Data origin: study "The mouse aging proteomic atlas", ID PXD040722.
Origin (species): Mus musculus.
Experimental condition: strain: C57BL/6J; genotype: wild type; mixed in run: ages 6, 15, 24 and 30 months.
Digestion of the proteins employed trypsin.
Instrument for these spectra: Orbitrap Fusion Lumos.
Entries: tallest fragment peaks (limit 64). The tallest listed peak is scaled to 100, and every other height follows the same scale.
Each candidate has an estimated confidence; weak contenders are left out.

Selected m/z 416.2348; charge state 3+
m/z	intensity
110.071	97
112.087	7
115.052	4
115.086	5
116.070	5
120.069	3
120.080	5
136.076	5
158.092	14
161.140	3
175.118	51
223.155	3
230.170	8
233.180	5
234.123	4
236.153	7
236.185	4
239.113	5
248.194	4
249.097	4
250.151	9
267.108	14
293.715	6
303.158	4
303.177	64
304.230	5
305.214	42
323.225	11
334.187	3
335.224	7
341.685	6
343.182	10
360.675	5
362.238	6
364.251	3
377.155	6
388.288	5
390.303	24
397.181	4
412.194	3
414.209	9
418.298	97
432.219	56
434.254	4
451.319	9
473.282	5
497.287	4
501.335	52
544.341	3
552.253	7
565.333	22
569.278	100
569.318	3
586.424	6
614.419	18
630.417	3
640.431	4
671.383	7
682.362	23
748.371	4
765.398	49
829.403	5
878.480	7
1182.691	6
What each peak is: 175.12 [y(1) +R], 303.18 [y(2) +Q], 432.22 [y(3) +E], 569.28 [y(4) +H], 682.36 [y(5) +L], 341.69 [y(5)(2+)], 829.40 [y(6) +M[Oxidation]], 418.30 [b(1) +[TMTpro]-L], 565.33 [b(2) +M[Oxidation]], 158.09 [y(1)-17], 414.21 [y(3)-18], 552.25 [y(4)-17], 765.40 [y(6)-64], 501.34 [b(2)-64], 614.42 [b(3)-64], 390.30 [a(1)], 239.11 [internal-HE-28], 249.10 [internal-HE-18], 267.11 [internal-HE], 110.07 [imm H], 112.09 [imm R-17], 305.21 [intact tag]
First choice: [TMTpro]-LM[Oxidation]LHEQR
ID confidence: 99%
Runners-up: none found
Error: +0.1 ppm; Explained intensity: 78%; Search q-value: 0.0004; Protein's organism: Mus musculus